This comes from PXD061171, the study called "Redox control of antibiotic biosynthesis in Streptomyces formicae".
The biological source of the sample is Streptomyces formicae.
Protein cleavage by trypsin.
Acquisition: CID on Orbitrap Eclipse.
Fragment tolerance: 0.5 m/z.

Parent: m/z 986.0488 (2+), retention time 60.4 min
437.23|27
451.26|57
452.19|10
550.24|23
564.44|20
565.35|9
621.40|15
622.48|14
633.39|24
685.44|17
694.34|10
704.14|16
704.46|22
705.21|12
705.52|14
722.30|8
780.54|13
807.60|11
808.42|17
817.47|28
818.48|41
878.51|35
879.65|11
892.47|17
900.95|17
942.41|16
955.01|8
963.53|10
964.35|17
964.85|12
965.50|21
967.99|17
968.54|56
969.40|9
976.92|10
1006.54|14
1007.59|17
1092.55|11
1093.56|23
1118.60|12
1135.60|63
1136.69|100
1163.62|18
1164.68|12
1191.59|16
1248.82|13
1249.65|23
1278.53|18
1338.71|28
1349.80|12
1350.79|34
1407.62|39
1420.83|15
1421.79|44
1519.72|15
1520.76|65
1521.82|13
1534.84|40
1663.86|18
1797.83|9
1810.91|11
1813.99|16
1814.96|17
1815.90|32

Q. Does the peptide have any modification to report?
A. Yes, the following: a TMTpro tag on the N-terminus and a TMTpro tag on K13.

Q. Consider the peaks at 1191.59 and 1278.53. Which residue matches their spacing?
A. For a gap of 86.94, the match is serine (S), with residue mass 87.03.

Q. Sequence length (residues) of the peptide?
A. A total of 13 residues.

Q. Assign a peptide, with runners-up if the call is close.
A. (tmtpro)-NVDTTGVAESELK(tmtpro)
ID confidence: 99%
Close rivals: none close

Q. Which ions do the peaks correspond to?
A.
m/z 451.26: y1
m/z 564.44: y2
m/z 780.54: y4
m/z 1136.69: y8
m/z 1338.71: y10
m/z 633.39: b3
m/z 892.47: b6
m/z 1191.59: b9
m/z 1278.53: b10
m/z 1407.62: b11
m/z 1520.76: b12
m/z 1118.60: y8-H2O
m/z 817.47: b5-H2O
m/z 818.48: b5-NH3
m/z 1163.62: a9
m/z 963.53: y6-NH3 or a7
m/z 976.92: p-H2O^2
m/z 452.19: y1 13C
m/z 565.35: y2 13C
m/z 1521.82: b12 13C

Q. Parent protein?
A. Mannose-1-phosphate guanylyltransferase / Phosphomannomutase (KY5_1117c, A0A291Q3S1), residues 540 to 552.

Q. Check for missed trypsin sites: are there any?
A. Zero missed sites.